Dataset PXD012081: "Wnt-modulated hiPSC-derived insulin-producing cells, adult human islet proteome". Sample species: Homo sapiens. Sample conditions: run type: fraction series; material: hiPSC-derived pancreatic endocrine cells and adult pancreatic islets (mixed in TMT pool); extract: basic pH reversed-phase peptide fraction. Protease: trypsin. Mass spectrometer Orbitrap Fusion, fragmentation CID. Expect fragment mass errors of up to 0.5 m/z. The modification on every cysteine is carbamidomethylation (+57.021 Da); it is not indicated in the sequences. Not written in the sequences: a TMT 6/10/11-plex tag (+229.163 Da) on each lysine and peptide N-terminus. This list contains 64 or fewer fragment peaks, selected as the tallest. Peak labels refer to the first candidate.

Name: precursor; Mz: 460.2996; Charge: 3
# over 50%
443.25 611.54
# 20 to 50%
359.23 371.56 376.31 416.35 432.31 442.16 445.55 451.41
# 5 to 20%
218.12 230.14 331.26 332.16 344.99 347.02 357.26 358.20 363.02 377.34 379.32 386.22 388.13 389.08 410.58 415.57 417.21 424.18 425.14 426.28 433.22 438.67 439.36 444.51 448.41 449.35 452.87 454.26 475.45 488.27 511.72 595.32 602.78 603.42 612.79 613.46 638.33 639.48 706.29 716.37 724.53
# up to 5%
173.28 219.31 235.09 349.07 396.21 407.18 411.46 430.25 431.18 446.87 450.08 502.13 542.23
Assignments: {"376.31": "y1 +K", "475.45": "y2 +V", "638.33": "y3 +Y", "386.22": "b1 +R", "371.56": "b4++ +LLE", "452.87": "b5++ +Y", "358.20": "a1 or y1-H2O", "377.34": "y1 iso1", "639.48": "y3 iso1"}
Candidates, best first:
1) RLLEYVK, 0.98
PTMs: only the fixed ones | Precursor mass error: +1.5 ppm | Cleavages seen: 4 of 6 | Source protein: General transcription and DNA repair factor IIH helicase subunit XPD (ERCC2, P18074) | Observed mass: 1377.877 Da | Order not fixed by the main ion series: L2-E4